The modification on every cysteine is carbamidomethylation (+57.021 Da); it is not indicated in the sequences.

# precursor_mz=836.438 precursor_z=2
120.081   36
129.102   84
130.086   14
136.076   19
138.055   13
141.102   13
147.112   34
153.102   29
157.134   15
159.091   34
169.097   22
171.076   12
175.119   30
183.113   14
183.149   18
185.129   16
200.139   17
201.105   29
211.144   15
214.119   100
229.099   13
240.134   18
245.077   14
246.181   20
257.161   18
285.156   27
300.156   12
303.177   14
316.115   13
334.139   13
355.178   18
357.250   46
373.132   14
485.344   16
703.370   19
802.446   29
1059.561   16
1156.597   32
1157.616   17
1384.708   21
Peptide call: TSVPMPAWVASLEQR (confident, 99%)
Mods: none
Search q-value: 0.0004
Fragment ions: 159.091 (Imm-W), 171.076 (b2-H2O), 175.119 (y1), 303.177 (y2), 355.178 (int(PAW)), 703.370 (y6), 802.446 (y7), 1059.561 (y9), 1156.597 (y10), 1384.708 (y12)

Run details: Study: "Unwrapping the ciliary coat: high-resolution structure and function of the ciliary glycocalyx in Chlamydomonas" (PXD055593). The sample was taken from Chlamydomonas reinhardtii. Sample conditions: strain: M32; genotype: wild type; material: isolated cilia. The digestion used trypsin. Precursors were fragmented using HCD; instrument: Q Exactive HF.